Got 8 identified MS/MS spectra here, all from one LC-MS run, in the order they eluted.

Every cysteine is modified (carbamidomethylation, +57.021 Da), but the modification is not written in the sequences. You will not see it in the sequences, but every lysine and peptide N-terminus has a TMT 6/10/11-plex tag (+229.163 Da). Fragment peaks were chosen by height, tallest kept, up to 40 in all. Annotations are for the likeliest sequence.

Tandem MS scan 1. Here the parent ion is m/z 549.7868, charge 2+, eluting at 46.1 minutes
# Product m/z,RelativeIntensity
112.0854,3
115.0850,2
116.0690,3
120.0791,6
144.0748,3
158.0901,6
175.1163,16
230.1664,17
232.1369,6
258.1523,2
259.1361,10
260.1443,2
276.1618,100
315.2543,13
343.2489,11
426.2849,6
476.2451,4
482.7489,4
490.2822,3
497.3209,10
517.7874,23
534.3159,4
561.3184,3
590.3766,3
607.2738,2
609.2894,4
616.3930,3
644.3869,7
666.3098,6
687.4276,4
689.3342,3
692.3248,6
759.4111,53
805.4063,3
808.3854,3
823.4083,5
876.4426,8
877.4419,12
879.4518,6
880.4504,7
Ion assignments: 175.1163 = y(1)+; 276.1618 = y(2)+; 609.2894 = y(5)+; 343.2489 = b(1)+; 490.2822 = b(2)+; 561.3184 = b(3)+; 823.4083 = b(5)+; 158.0901 = y(1)-NH3+; 258.1523 = y(2)-H2O+; 259.1361 = y(2)-NH3+; 692.3248 = y(6)-CH4SO+; 426.2849 = b(2)-CH4SO+; 497.3209 = b(3)-CH4SO+; 644.3869 = b(4)-CH4SO+; 759.4111 = b(5)-CH4SO+; 805.4063 = b(5)-H2O+; 315.2543 = a(1)+; 517.7874 = precursor-CH4SO++; 112.0854 = R-NH3 immonium; 120.0791 = F immonium; 230.1664 = whole tag
Top hit: LM[Oxidation]AFDTR 0.99
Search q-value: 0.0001
Protein: Guanine nucleotide-binding protein subunit alpha-13 (Gna13, P27601)
Precursor neutral mass: 1097.559 Da

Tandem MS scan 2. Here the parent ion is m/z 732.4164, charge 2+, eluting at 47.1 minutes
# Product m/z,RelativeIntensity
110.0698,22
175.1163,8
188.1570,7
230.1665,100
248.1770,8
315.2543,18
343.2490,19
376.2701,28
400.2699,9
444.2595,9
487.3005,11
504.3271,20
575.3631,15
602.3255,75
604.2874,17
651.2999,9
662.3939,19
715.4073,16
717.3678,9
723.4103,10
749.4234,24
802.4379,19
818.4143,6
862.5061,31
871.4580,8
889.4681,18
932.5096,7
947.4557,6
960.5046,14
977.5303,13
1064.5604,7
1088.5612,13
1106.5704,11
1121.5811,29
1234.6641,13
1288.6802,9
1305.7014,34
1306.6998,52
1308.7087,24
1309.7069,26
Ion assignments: 376.2701 = y(1)+; 504.3271 = y(2)+; 575.3631 = y(3)+; 662.3939 = y(4)+; 749.4234 = y(5)+; 862.5061 = y(6)+; 977.5303 = y(7)+; 1064.5604 = y(8)+; 1121.5811 = y(9)+; 343.2490 = b(1)+; 400.2699 = b(2)+; 487.3005 = b(3)+; 602.3255 = b(4)+; 715.4073 = b(5)+; 802.4379 = b(6)+; 889.4681 = b(7)+; 960.5046 = b(8)+; 1088.5612 = b(9)+; 871.4580 = b(7)-H2O+; 315.2543 = a(1)+; 932.5096 = a(8)+; 723.4103 = precursor-H2O++; 230.1665 = whole tag
Top hit: LGSDLSSAQK 0.99
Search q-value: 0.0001
Protein: Golgin A3 (Golga3, E9QP99)
Precursor neutral mass: 1462.818 Da

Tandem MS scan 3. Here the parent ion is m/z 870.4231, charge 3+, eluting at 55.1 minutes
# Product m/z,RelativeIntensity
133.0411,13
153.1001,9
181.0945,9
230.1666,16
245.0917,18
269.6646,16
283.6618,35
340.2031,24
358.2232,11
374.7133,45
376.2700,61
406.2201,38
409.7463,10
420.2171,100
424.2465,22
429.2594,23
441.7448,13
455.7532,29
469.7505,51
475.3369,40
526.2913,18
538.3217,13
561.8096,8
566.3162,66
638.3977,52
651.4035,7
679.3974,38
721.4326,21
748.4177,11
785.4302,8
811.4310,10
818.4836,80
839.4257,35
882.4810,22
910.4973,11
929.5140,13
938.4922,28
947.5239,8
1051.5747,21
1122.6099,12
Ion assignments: 376.2700 = y(1)+; 475.3369 = y(2)+; 638.3977 = y(3)+; 785.4302 = y(4)+; 882.4810 = y(5)+; 441.7448 = y(5)++; 358.2232 = b(1)+; 429.2594 = b(2)+; 566.3162 = b(3)+; 283.6618 = b(3)++; 679.3974 = b(4)+; 340.2031 = b(4)++; 839.4257 = b(5)+; 420.2171 = b(5)++; 938.4922 = b(6)+; 469.7505 = b(6)++; 1051.5747 = b(7)+; 526.2913 = b(7)++; 1122.6099 = b(8)+; 561.8096 = b(8)++; 721.4326 = y(4)-CH4SO+; 818.4836 = y(5)-CH4SO+; 409.7463 = y(5)-CH4SO++; 947.5239 = y(6)-CH4SO+; 538.3217 = a(3)+; 651.4035 = a(4)+; 811.4310 = a(5)+; 910.4973 = a(6)+; 245.0917 = int(PM[Oxidation]); 133.0411 = C(cam) immonium; 230.1666 = whole tag
Top hit: QAHLCVLASNCDEPM[Oxidation]YVK 0.99
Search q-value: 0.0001
Protein: Small ribosomal subunit protein eS12 (Rps12, P63323)
Precursor neutral mass: 2608.247 Da

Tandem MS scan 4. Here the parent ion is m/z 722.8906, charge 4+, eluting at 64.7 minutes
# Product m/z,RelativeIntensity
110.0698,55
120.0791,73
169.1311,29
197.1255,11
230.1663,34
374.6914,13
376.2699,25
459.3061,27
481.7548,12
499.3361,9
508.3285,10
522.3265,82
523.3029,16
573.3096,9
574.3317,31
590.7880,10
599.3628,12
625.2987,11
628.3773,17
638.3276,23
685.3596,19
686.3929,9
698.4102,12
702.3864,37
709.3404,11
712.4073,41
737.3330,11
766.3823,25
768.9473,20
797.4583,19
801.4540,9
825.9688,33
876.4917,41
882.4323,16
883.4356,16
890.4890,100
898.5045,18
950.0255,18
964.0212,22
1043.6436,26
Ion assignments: 376.2699 = y(1)+; 523.3029 = y(2)+; 638.3276 = y(3)+; 766.3823 = y(4)+; 481.7548 = y(6)++; 573.3096 = b(3)+; 686.3929 = b(4)+; 1043.6436 = b(5)+; 522.3265 = b(5)++; 599.3628 = b(7)++; 712.4073 = b(9)++; 768.9473 = b(10)++; 797.4583 = b(11)++; 825.9688 = b(12)++; 890.4890 = b(13)++; 964.0212 = b(14)++; 459.3061 = y(2)-CH4SO+; 574.3317 = y(3)-CH4SO+; 702.3864 = y(4)-CH4SO+; 374.6914 = y(4)-H2O++; 801.4540 = y(5)-CH4SO+; 898.5045 = y(6)-CH4SO+; 169.1311 = int(PV-CO); 197.1255 = int(PV); 120.0791 = F immonium; 230.1663 = whole tag
Top hit: QQSIKPGPELGGEFPVQDM[Oxidation]K 0.99
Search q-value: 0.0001
Protein: MAP kinase-activating death domain protein (Madd, Q80U28)
Precursor neutral mass: 2887.533 Da

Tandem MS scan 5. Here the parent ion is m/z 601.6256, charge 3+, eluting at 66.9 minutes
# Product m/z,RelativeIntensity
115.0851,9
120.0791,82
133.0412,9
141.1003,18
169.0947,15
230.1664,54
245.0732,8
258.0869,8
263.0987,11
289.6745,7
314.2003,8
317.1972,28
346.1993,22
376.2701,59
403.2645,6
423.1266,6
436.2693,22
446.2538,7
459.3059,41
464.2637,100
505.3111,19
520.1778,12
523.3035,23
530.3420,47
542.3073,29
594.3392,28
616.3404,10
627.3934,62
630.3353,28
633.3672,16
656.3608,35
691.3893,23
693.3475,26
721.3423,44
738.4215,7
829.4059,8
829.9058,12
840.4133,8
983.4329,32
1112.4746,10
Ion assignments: 376.2701 = y(1)+; 523.3035 = y(2)+; 594.3392 = y(3)+; 691.3893 = y(4)+; 346.1993 = y(4)++; 317.1972 = b(1)+; 464.2637 = b(2)+; 721.3423 = b(4)+; 983.4329 = b(6)+; 1112.4746 = b(7)+; 459.3059 = y(2)-CH4SO+; 530.3420 = y(3)-CH4SO+; 627.3934 = y(4)-CH4SO+; 314.2003 = y(4)-CH4SO++; 446.2538 = b(2)-H2O+; 436.2693 = a(2)+; 693.3475 = a(4)+; 141.1003 = int(PA-CO); 169.0947 = int(PA); 245.0732 = int(DE); 258.0869 = int(PC); 263.0987 = int(FD); 423.1266 = int(CFD); 520.1778 = int(PCFD); 120.0791 = F immonium; 133.0412 = C(cam) immonium; 230.1664 = whole tag
Top hit: SFPCFDEPAM[Oxidation]K 0.99
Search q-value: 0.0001
Protein: Aminopeptidase N (Anpep, P97449)
Precursor neutral mass: 1801.855 Da

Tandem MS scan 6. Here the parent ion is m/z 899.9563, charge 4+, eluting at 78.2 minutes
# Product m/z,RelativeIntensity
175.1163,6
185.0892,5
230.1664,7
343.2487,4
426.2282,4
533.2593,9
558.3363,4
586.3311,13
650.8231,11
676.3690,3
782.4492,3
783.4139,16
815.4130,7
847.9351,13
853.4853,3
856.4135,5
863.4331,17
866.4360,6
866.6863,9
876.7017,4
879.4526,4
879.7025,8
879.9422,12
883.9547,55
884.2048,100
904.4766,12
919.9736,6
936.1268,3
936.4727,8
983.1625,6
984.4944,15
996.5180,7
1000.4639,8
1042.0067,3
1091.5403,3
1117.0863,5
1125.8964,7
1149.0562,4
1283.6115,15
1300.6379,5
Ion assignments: 175.1163 = y(1)+; 533.2593 = y(5)+; 1300.6379 = y(13)+; 650.8231 = y(13)++; 863.4331 = y(17)++; 919.9736 = y(18)++; 984.4944 = y(19)++; 1042.0067 = y(20)++; 1091.5403 = y(21)++; 1149.0562 = y(22)++; 343.2487 = b(1)+; 586.3311 = b(3)+; 815.4130 = b(12)++; 936.4727 = b(14)++; 856.4135 = y(8)-NH3+; 1000.4639 = y(10)-NH3+; 1283.6115 = y(13)-NH3+; 782.4492 = b(5)-CH4SO+; 853.4853 = b(6)-CH4SO+; 558.3363 = a(3)+; 883.9547 = precursor-CH4SO++++; 426.2282 = int(PSLQ); 230.1664 = whole tag; 884.2048 = precursor-CH4SO++++ M+1
Top hit: LQDM[Oxidation]LANLRDVDELPSLQPSVGSPSRPSSSR 0.90
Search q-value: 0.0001
Protein: Striatin (Strn, O55106)
Precursor neutral mass: 3595.796 Da

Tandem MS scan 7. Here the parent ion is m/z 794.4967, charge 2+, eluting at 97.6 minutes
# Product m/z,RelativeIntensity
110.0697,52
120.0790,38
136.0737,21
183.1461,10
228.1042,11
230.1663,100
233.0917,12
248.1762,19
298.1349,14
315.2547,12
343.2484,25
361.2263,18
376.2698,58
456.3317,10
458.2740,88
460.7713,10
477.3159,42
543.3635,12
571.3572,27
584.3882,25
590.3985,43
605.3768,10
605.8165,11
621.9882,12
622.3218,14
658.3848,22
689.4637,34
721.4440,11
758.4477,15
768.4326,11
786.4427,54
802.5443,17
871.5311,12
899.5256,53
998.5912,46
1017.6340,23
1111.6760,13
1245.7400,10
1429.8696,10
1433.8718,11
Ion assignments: 376.2698 = y(1)+; 477.3159 = y(2)+; 590.3985 = y(3)+; 689.4637 = y(4)+; 802.5443 = y(5)+; 1017.6340 = y(7)+; 1245.7400 = y(9)+; 343.2484 = b(1)+; 458.2740 = b(2)+; 571.3572 = b(3)+; 658.3848 = b(4)+; 786.4427 = b(5)+; 899.5256 = b(6)+; 998.5912 = b(7)+; 1111.6760 = b(8)+; 768.4326 = b(5)-H2O+; 315.2547 = a(1)+; 543.3635 = a(3)+; 758.4477 = a(5)+; 871.5311 = a(6)+; 230.1663 = whole tag
Top hit: IDISQLVITK 0.99
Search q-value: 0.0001
Protein: DNA polymerase delta catalytic subunit (Pold1, P52431)
Precursor neutral mass: 1586.979 Da

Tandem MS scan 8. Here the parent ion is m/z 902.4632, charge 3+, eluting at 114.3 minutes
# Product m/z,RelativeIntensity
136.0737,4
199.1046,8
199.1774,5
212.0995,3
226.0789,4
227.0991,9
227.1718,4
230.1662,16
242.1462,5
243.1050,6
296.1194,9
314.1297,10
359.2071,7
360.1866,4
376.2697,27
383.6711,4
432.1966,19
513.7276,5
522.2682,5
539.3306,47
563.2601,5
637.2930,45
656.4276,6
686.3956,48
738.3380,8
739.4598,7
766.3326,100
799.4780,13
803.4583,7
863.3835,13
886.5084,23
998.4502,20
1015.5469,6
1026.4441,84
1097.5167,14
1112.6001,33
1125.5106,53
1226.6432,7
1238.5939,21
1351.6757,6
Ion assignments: 376.2697 = y(1)+; 539.3306 = y(2)+; 686.3956 = y(3)+; 799.4780 = y(4)+; 886.5084 = y(5)+; 1015.5469 = y(6)+; 1112.6001 = y(7)+; 1226.6432 = y(8)+; 359.2071 = b(1)+; 522.2682 = b(2)+; 637.2930 = b(3)+; 766.3326 = b(4)+; 863.3835 = b(5)+; 1026.4441 = b(6)+; 1125.5106 = b(7)+; 1238.5939 = b(8)+; 1351.6757 = b(9)+; 738.3380 = a(4)+; 998.4502 = a(6)+; 1097.5167 = a(7)+; 199.1046 = int(EP-CO); 199.1774 = int(LL-CO); 212.0995 = int(NP); 227.0991 = int(EP); 227.1718 = int(LL); 242.1462 = int(LQ); 243.1050 = int(QN); 296.1194 = int(PES-H2O); 314.1297 = int(PES); 360.1866 = int(PYV); 136.0737 = Y immonium; 230.1662 = whole tag
Top hit: EYDEPYVLLQNPESLFYK 0.99
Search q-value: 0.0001
Protein: ATP-binding cassette sub-family C member 4 (Abcc4, E9Q236)
Precursor neutral mass: 2704.368 Da

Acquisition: The biological material was derived from Mus musculus. Striatal proteins digested on S-Trap with trypsin/LysC, TMT 11-plex labelled, pooled, high-pH reversed-phase fractionated into 24 fractions; nanoLC on C18 with Orbitrap Exploris 240 plus FAIMS Pro (CV -45/-60), HCD MS/MS. Recorded for this sample: run type: fraction series; material: striatum; mixed conditions: vehicle + L-dopa and sitagliptin + L-dopa; fraction: fraction 01. Proteolytic enzyme: trypsin. Fragmentation was carried out by HCD, with Orbitrap Exploris 240 as the instrument.